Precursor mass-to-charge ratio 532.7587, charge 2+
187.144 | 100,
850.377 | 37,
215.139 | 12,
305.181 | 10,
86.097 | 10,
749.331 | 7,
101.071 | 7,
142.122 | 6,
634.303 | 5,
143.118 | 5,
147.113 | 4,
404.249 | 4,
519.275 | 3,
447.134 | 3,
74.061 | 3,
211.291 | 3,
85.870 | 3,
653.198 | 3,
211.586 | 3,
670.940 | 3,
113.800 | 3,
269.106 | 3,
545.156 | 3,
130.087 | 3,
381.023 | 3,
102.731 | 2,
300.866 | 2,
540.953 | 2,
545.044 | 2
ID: TITDDDVSAK
Certainty: 0.99
PTMs: none; Calculated mass: 1063.5033 Da; Precursor mass error: -0.5 ppm; Explained intensity: 80%; Cleavages seen: 7 of 9; Source protein: Uncharacterized protein (AWC38_SpisGene4534, A0A2B4SQ90); Position in protein: 37-46; Species: Stylophora pistillata; Residues the ladder does not order: T1-I2, S8-A9
Peak annotations: 74.06 a(1), 86.10 Imm-L/I, 130.09 y(1)-NH3, 147.11 y(1), 187.14 a(2), 215.14 b(2), 305.18 y(3), 404.25 y(4), 447.13 internal TDDD, 519.28 y(5), 634.30 y(6), 749.33 y(7), 850.38 y(8)

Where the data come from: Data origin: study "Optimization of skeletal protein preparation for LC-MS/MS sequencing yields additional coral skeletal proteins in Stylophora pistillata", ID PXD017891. Sample organism: Stylophora pistillata. Conditions of this sample: material: skeleton organic matrix; extract: water-insoluble organic matrix (ISOM). The sample was digested using trypsin. Note that the instrument was Orbitrap Fusion Lumos.